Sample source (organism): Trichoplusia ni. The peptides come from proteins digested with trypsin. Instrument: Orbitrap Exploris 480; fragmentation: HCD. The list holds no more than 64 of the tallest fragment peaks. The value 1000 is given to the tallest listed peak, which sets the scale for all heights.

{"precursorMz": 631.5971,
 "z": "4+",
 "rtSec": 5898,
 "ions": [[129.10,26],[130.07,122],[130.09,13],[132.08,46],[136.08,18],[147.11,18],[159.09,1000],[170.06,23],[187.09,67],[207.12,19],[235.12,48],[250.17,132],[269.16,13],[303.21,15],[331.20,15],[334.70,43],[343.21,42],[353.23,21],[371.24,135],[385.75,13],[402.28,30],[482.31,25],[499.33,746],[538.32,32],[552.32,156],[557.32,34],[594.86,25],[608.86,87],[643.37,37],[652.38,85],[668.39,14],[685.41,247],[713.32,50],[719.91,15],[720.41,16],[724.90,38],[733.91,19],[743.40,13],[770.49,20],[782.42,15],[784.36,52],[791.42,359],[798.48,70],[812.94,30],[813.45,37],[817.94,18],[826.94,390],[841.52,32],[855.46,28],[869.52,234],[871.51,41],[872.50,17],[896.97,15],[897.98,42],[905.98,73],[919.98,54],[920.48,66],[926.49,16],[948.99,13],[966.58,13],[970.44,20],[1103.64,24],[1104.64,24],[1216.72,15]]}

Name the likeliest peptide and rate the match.
GSLRISALAPHLSYDAWWPVRK, 99%

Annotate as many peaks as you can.
y1-18 = 129.10, y1-17 = 130.09, imm. Y = 136.08, y1 = 147.11, imm. W = 159.09, PH-28 internal = 207.12, PH internal = 235.12, y4^2 = 250.17, y2 = 303.21, y5-17^2 = 334.70, PVR internal = 353.23, y3 = 402.28, y4-17 = 482.31, y4 = 499.33, b11^2 = 552.32, b12^2 = 608.86, b13-18^2 = 643.37, b13^2 = 652.38, y5-17 = 668.39, y5 = 685.41, PHLSYD internal = 713.32, b14-18^2 = 724.90, b14^2 = 733.91, a8 = 770.49, b15-18^2 = 782.42, b15^2 = 791.42, b8 = 798.48, b16-18^2 = 817.94, b16^2 = 826.94, a9 = 841.52, b9 = 869.52, b17^2 = 919.98, b17^2 M+1 = 920.48, b10 = 966.58, b11 = 1103.64, b11 M+1 = 1104.64, b12 = 1216.72

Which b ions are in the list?
b8, b9, b10, b11, b12, b13, b14, b15, b16 and b17.

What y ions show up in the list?
y1, y2, y3, y4 and y5.